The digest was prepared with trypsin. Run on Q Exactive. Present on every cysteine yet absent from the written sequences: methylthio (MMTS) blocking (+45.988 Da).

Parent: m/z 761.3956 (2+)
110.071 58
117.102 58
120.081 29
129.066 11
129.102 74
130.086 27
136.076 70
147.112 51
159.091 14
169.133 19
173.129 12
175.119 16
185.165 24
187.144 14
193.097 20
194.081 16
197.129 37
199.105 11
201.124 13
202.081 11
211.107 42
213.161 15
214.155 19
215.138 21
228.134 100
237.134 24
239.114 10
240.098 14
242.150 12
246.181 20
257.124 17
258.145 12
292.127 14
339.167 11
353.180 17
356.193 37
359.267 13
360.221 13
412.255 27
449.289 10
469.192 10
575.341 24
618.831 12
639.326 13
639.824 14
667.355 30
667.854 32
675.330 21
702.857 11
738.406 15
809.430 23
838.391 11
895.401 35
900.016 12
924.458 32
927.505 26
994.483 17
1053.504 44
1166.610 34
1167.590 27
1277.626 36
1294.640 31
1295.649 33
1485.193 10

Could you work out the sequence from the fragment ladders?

The precursor ion (m/z 761.3956, charge 2+) has a neutral mass of 1520.777 Da.

y series, read from the C-terminus, beginning at water plus a proton (19.018):
y1 147.112: +128.094 = K
y2 246.181: +99.069 = V
y3 359.267: +113.086 = L/I
y5 575.341: +216.074 = a gap that could be D + T, or E + S
y6 738.406: +163.065 = Y
y7 809.430: +71.024 = A
y8 924.458: +115.028 = D
y9 1053.504: +129.046 = E
y11 1294.640: +241.136 = a gap that could be L/I + Q
End of the y ladder to MH+: 227.14 = a gap that could be A + R, or K + V, or L/I + N, or Q + V

b series from the N-terminal end, starting value H+ (1.007):
b2 228.134: +227.127 = a gap that could be A + R, or L/I + N, or Q + V
b3 356.193: +128.059 = Q

Given the precursor mass, the b ion at 356.193 and the y ion at 1053.504 break bonds that are 113.09 apart: L/I

Partial sequence: (227.127 Da)QLEDAY(216.074 Da)LVK. Each L may be isoleucine.

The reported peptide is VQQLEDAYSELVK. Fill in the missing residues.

227.127 = VQ (calculated 227.127)
216.074 = SE (calculated 216.075)
The peptide's calculated mass is 1520.772 Da.

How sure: 0.99
Fragment annotation: 129.102 y1-H2O, 130.086 y1-NH3, 136.076 imm(Y), 147.112 y1, 185.165 int(LV-CO), 211.107 b2-NH3, 213.161 int(LV), 214.155 int(QL-CO), 228.134 b2, 242.150 int(QL), 246.181 y2, 257.124 int(QQ), 339.167 b3-NH3, 356.193 b3, 359.267 y3, 575.341 y5, 639.326 y11-NH3 2+, 639.824 y11-NH3 2+ 13C, 702.857 y12-H2O 2+, 738.406 y6, 809.430 y7, 924.458 y8, 1053.504 y9, 1166.610 y10, 1277.626 y11-NH3, 1294.640 y11, 1295.649 y11 13C